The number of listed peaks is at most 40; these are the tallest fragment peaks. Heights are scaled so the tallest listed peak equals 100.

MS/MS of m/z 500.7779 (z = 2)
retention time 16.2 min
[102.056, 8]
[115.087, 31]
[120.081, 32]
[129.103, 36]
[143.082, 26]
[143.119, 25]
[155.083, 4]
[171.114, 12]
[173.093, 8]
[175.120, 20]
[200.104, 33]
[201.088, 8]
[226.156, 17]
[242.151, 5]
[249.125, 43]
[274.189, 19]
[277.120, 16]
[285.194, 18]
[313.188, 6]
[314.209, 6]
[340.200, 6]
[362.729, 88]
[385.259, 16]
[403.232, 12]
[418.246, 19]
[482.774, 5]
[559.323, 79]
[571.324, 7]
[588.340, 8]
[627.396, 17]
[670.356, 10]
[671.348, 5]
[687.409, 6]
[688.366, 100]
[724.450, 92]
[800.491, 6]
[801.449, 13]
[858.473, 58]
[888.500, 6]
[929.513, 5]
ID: AAGLEGVEVR
Est. probability: 0.99
Elemental formula: C42H73N13O15
Calculated monoisotopic mass: 999.5349 Da
Precursor mass error: +6.3 ppm
Bonds covered: 8 of 9
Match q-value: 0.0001
From protein: Conserved domain protein (DEACI_1079, A0A8S0XAX0)
Protein positions: 37-46
Organism: Acididesulfobacillus acetoxydans
Order not shown by the fragments: G6-V7
Assignments: 175.120 [y1], 274.189 [y2], 403.232 [y3], 559.323 [y5], 688.366 [y6], 801.449 [y7], 858.473 [y8], 929.513 [y9], 143.082 [b2], 200.104 [b3], 313.188 [b4], 670.356 [y6-18], 115.087 [a2], 285.194 [a4], 143.119 [int GL-28], 171.114 [int GL], 242.151 [int AGL], 102.056 [immonium E]

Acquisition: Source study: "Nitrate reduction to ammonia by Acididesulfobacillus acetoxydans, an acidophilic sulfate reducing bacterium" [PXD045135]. The biological material was derived from Acididesulfobacillus acetoxydans. Protease used: trypsin. Acquisition details: instrument Orbitrap Exploris 480, fragmentation HCD.